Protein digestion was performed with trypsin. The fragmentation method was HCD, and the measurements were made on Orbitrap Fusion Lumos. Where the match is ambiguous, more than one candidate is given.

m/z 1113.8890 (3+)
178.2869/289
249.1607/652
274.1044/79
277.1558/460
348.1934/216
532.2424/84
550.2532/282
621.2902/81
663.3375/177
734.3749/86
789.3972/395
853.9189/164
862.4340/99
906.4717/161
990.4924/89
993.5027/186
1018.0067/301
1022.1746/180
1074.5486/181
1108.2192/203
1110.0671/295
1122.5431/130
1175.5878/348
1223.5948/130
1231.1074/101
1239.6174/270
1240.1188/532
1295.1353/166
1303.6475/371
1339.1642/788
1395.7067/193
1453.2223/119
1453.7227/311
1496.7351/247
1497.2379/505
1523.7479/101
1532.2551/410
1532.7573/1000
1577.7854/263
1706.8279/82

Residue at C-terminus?
R (arginine).

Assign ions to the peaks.
y8 (906.4717); y9 (993.5027); y10 (1122.5431); y11 (1223.5948); y14 (1577.7854); y14^2 (789.3972); y15 (1706.8279); y15^2 (853.9189); y18^2 (1018.0067); y19^2 (1074.5486); y20^2 (1110.0671); y21^2 (1175.5878); y22^2 (1239.6174); y23^2 (1303.6475); y24^2 (1339.1642); y25^2 (1395.7067); y26^2 (1453.2223); y27^2 (1496.7351); y28^2 (1532.2551); b2 (277.1558); b3 (348.1934); b5 (550.2532); b6 (663.3375); b7 (734.3749); b8 (862.4340); b9 (990.4924); y22-NH3^2 (1231.1074); y23-NH3^2 (1295.1353); y28-NH3^2 (1523.7479); b5-H2O (532.2424); a2 (249.1607); prec-NH3^3 (1108.2192); int. ASD (274.1044); y22^2 M+1 (1240.1188); y26^2 M+1 (1453.7227); y27^2 M+1 (1497.2379); y28^2 M+1 (1532.7573)

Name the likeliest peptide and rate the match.
YIASDIAQQMALSQIEPEKTESPFASLSER (0.99)